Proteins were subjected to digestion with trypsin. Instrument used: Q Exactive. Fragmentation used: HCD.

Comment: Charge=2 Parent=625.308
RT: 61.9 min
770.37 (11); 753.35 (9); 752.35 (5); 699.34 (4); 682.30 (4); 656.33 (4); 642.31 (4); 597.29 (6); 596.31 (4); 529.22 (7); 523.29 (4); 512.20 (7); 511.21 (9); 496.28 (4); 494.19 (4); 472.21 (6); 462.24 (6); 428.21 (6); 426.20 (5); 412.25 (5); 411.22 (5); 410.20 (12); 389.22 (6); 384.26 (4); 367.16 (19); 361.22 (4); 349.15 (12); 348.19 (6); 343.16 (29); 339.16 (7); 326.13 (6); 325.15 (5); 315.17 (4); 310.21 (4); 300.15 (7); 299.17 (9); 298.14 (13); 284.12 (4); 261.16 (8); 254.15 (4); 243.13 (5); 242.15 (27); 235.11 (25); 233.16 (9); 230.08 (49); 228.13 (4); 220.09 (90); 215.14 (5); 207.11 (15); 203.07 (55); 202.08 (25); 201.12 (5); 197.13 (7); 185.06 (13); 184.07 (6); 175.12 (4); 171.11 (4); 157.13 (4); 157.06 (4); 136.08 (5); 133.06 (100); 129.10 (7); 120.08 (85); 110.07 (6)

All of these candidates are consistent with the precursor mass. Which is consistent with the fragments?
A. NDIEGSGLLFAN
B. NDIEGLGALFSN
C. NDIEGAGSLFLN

Candidate B.

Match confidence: confident
Annotated peaks:
immonium F: 120.08
y1: 133.06
internal-GL: 171.11
a2: 202.08
y2-17: 203.07
internal-FS-28: 207.11
internal-IE-28: 215.14
y2: 220.09
internal-GLG: 228.13
b2: 230.08
internal-LF-28: 233.16
internal-FS: 235.11
internal-LGA: 242.15
internal-IE: 243.13
internal-LF: 261.16
internal-GLGA: 299.17
internal-IEG: 300.15
a3: 315.17
b3-18: 325.15
b3-17: 326.13
b3: 343.16
internal-LFS: 348.19
y3-18: 349.15
y3: 367.16
internal-GALF: 389.22
y4-18: 462.24
b4: 472.21
b5-18: 511.21
b5-17: 512.20
b5: 529.22
b6: 642.31
b7-17: 682.30
b8-18: 752.35
b8-17: 753.35
b8: 770.37